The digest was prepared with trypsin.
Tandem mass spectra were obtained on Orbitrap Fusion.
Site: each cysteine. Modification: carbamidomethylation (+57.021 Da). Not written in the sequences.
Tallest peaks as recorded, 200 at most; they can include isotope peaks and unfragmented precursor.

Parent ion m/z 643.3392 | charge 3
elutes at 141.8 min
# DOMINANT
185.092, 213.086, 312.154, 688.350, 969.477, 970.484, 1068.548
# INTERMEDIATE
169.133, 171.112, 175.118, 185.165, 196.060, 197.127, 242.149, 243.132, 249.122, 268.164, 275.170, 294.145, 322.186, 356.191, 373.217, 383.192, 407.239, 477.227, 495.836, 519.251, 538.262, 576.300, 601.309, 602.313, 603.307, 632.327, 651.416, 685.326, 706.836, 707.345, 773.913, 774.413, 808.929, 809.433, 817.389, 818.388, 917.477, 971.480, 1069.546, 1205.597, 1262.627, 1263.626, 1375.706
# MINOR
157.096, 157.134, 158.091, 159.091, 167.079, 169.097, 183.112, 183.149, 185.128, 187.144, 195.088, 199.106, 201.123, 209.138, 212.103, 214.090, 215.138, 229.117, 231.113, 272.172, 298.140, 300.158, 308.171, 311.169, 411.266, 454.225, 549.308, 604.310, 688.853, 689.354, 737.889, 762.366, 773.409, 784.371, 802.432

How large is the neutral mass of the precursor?
That works out to 1926.996 Da: (m/z − 1.00728) × 3.

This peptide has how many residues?
Number of residues: 18.

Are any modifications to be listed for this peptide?
None.

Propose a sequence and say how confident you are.
- DPVAAVLGHVGQVFSEFR (almost certain)

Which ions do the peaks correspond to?
157.096 [internal-VG]; 158.091 [y1-NH3]; 169.133 [internal-PV-CO]; 171.112 [internal-VA]; 175.118 [y1]; 185.092 [a2]; 195.088 [internal-GH]; 197.127 [internal-PV]; 213.086 [b2]; 214.090 [b2 iso1]; 242.149 [internal-VAA]; 268.164 [internal-PVA]; 294.145 [b3-H2O]; 308.171 [internal-LGH]; 312.154 [b3]; 322.186 [y2]; 383.192 [b4]; 407.239 [internal-VLGH]; 454.225 [b5]; 538.262 [y4]; 603.307 [y10 2+]; 685.326 [y5]; 688.350 [y12 2+]; 688.853 [y12 2+ iso1]; 689.354 [y12 2+ iso2]; 737.889 [y13 2+]; 773.409 [y14 2+]; 808.929 [y15 2+]; 809.433 [y15 2+ iso1]; 969.477 [y8]; 970.484 [y8 iso1]; 971.480 [y8 iso2]; 1068.548 [y9]; 1069.546 [y9 iso1]; 1205.597 [y10]; 1262.627 [y11]; 1263.626 [y11 iso1]; 1375.706 [y12]

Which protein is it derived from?
SnoaL-like domain-containing protein (SPO3393, Q5LN19, Ruegeria pomeroyi), residues 43 to 60.